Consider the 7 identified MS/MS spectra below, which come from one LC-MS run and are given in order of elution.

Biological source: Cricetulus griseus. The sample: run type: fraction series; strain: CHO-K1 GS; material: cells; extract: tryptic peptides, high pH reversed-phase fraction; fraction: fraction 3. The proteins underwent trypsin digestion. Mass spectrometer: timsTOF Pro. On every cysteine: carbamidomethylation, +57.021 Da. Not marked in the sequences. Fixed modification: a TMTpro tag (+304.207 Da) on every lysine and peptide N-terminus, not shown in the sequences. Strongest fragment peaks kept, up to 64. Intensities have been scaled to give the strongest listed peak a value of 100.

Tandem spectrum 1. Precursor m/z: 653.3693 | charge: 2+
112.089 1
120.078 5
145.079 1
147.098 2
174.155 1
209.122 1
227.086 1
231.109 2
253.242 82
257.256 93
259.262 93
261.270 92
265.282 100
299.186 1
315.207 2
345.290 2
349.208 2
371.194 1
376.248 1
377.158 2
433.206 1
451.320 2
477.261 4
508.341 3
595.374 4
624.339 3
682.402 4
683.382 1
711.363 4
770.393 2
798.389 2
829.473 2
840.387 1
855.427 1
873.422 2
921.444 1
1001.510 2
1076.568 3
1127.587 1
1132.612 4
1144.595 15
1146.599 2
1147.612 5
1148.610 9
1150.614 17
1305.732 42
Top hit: GDFSSGK
Certainty: fairly confident
Fragment annotation:
* 120.078 = imm. F
* 451.320 = y1
* 477.261 = b2
* 508.341 = y2
* 595.374 = y3
* 624.339 = b3
* 682.402 = y4
* 711.363 = b4
* 798.389 = b5
* 829.473 = y5
* 855.427 = b6
* 1305.732 = precursor

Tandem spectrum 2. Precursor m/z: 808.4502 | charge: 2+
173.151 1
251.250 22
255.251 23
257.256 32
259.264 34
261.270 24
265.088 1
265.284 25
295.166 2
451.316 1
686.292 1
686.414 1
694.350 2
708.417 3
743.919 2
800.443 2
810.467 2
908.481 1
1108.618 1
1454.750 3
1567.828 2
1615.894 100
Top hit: TCQTLEQK
Certainty: fairly confident
Fragment annotation:
* 451.316 = y1
* 694.350 = b3
* 708.417 = y3
* 908.481 = b5
* 1615.894 = precursor

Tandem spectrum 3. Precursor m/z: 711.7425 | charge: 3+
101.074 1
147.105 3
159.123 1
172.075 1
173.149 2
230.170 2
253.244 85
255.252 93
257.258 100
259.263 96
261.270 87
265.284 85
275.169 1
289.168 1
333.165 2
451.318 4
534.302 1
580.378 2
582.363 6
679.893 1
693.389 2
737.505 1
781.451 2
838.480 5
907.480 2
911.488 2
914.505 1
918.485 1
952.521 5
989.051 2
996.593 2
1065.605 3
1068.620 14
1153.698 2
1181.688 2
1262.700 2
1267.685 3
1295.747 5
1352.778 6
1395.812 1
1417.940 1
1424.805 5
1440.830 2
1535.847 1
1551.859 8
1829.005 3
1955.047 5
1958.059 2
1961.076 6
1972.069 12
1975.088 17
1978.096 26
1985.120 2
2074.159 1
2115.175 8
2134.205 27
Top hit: KESDLNGAQMK
Certainty: fairly confident
Fragment annotation:
* 451.318 = y1
* 582.363 = y2
* 693.389 = y3-NH3
* 737.505 = b1
* 781.451 = y4
* 838.480 = y5
* 952.521 = y6
* 1065.605 = y7
* 1068.620 = b4
* 1181.688 = b5
* 1267.685 = y9
* 1295.747 = b6
* 1352.778 = b7
* 1551.859 = b9

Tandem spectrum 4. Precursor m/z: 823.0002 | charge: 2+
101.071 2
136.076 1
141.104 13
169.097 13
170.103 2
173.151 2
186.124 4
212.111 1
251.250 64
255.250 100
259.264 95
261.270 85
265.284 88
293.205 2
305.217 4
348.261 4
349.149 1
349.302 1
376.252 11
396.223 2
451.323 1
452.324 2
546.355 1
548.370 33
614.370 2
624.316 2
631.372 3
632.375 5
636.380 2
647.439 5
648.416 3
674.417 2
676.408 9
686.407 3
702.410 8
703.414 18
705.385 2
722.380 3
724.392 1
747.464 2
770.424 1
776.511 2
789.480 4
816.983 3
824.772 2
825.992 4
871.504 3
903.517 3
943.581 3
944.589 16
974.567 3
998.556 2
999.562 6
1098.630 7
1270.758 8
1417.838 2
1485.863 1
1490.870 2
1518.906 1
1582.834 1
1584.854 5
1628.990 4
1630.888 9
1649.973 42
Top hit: APASAPAQVPK
Certainty: fairly confident
Fragment annotation:
* 101.071 = imm. Q
* 348.261 = a1
* 376.252 = b1
* 451.323 = y1
* 548.370 = y2
* 631.372 = b4
* 647.439 = y3
* 674.417 = a5
* 702.410 = b5
* 943.581 = y6
* 998.556 = b8

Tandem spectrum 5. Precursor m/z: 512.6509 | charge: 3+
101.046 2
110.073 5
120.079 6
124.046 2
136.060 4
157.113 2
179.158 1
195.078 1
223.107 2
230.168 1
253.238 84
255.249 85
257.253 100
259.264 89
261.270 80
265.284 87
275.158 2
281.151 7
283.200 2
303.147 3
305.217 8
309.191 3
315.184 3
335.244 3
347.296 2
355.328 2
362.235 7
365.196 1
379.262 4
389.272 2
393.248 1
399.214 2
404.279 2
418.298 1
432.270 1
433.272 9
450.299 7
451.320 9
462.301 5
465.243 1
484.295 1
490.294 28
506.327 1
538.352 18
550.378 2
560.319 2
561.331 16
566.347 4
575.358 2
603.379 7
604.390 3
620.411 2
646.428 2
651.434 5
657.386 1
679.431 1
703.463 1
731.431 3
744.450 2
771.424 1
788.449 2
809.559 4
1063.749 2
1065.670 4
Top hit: GQLQGPISK
Certainty: fairly confident
Fragment annotation:
* 362.235 = b1
* 451.320 = y1
* 462.301 = a2
* 490.294 = b2
* 538.352 = y2
* 603.379 = b3
* 651.434 = y3
* 731.431 = b4
* 771.424 = b5-NH3
* 788.449 = b5

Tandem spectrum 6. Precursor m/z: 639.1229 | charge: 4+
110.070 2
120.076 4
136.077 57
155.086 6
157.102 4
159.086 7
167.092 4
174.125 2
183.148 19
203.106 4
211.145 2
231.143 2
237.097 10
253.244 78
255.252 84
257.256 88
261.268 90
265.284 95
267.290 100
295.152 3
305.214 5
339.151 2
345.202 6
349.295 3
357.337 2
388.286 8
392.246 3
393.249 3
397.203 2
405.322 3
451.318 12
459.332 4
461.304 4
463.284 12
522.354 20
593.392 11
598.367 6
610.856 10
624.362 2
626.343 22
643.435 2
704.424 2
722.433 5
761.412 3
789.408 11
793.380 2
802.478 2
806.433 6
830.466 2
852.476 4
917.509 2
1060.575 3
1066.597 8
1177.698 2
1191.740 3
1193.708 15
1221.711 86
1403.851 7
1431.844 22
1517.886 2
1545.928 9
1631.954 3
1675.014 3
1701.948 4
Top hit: SAYYKPLLSAEEAAK
Certainty: confident
Fragment annotation:
* 136.077 = imm. Y
* 305.214 = intact tag
* 392.246 = b1
* 451.318 = y1
* 463.284 = b2
* 522.354 = y2
* 593.392 = y3
* 626.343 = b3
* 704.424 = y4-H2O
* 722.433 = y4
* 761.412 = a4
* 789.408 = b4
* 830.466 = int. AYYK
* 1193.708 = a5
* 1221.711 = b5
* 1403.851 = a7
* 1431.844 = b7
* 1631.954 = b9

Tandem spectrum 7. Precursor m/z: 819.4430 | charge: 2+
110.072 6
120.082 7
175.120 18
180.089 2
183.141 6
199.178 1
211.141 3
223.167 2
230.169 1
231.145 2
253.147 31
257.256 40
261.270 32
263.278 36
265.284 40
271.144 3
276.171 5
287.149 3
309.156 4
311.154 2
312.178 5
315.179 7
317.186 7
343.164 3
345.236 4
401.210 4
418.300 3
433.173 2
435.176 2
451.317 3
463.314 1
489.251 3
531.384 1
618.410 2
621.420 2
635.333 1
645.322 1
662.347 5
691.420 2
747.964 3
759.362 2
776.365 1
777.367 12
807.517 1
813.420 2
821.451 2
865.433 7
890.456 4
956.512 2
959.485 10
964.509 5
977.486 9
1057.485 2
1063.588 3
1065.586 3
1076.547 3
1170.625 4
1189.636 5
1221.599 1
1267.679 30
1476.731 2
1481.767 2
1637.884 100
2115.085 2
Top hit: ILSAAENMLDTR
Certainty: fairly confident
Fragment annotation:
* 175.120 = y1
* 276.171 = y2
* 418.300 = b1
* 531.384 = b2
* 618.410 = b3
* 1637.884 = precursor
Probable co-eluting peptide: NNEDISVIPPLFTVSVDHR, 3+, precursor 819.44. Ions: y2 312.178, b3 662.347, b4 777.367, y7 813.420, b5 890.456, b6 977.486, y10 1170.625, b8 1189.636, y11 1267.679